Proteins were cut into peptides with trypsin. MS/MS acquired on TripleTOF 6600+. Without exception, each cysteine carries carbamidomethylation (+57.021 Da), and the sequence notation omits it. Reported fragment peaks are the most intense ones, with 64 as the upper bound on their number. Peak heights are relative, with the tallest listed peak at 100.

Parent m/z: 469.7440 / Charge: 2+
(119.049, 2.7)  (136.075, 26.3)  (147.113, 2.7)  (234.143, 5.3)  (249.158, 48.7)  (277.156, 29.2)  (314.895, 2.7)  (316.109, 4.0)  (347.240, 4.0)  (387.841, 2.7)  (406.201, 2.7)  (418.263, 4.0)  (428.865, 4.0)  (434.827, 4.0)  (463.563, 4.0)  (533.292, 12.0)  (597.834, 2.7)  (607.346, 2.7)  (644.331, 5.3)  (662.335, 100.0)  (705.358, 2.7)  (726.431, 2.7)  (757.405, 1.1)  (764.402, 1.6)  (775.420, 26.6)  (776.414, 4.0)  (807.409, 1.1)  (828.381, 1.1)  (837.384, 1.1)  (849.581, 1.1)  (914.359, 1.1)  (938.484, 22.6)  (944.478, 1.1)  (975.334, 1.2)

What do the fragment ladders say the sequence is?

Since the precursor at m/z 469.7440 has charge 2+, its neutral mass is 937.473 Da.

y ladder as read from the C-terminus, with water plus a proton (19.018) as the base:
y1 147.113: +128.095 = K
y2 234.143: +87.030 = S
y4 418.263: +184.120 = a mass that would fit A + L/I
y5 533.292: +115.029 = D
y6 662.335: +129.043 = E
y7 775.420: +113.085 = L/I
The last y ion falls 163.06 short of MH+, which corresponds to Y

b series, N-terminal end first, starting from the mass of a proton (1.007):
b2 277.156: +276.149 = a mass that would fit L/I + Y
b3 406.201: +129.045 = E
b? 705.358: +299.157 = a mass that would fit L/I + W
Mass difference, last b ion to MH+ minus H2O: 215.11 = a mass that would fit K + S

That gives YLED<gap 184.120>SK; these steps do not settle the rest. L stands for leucine or isoleucine, which have the same mass.

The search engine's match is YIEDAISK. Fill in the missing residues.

Gap 184.120 -> AI (184.121)
The whole peptide comes to 937.476 Da, against 937.473 measured.

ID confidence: firm
Fragment annotation: 136.075 = Y immonium, 147.113 = y1, 234.143 = y2, 249.158 = a2, 277.156 = b2, 406.201 = b3, 418.263 = y4, 533.292 = y5, 644.331 = y6-H2O, 662.335 = y6, 705.358 = b6, 757.405 = y7-H2O, 775.420 = y7, 938.484 = precursor